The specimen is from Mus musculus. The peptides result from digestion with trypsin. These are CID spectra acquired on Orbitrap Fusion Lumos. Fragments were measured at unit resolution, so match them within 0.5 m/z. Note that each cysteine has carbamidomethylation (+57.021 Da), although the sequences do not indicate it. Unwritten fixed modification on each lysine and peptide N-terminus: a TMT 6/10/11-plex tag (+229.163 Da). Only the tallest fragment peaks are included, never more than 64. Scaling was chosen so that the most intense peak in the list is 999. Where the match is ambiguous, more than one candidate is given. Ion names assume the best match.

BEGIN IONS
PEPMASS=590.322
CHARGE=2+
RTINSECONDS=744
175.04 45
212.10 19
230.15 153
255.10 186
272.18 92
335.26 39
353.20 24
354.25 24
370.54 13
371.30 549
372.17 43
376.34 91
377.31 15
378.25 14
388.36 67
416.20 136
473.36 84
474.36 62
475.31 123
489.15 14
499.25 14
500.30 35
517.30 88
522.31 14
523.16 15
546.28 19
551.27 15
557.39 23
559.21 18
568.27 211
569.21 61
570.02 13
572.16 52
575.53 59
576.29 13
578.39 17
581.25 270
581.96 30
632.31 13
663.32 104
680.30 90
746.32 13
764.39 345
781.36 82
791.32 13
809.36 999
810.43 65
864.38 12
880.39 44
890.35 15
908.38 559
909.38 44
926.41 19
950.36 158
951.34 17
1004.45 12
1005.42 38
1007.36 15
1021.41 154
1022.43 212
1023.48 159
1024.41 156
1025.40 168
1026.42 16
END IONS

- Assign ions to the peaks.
  809.36 → b4
908.38 → b5
371.30 → y3
764.39 → y6
581.25 → precursor-H2O++
255.10 → y2-NH3
416.20 → b1
663.32 → y5
272.18 → y2
680.30 → b3
517.30 → b2
781.36 → a4
388.36 → a1
810.43 → b4 M+1
175.04 → y1
880.39 → a5
909.38 → b5 M+1
372.17 → y3 M+1
1005.42 → b6
500.30 → y4
354.25 → y3-NH3
353.20 → y3-H2O

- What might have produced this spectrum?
  WTYEVPR, probability 0.99

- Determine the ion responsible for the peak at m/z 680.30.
  m/z: 680.30 | Ion: b3 | Description: the first 3 residues (WTY), charge 1+

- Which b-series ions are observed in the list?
  b1, b2, b3, b4, b5 and b6.

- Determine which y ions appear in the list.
  y1, y2, y3, y4, y5 and y6.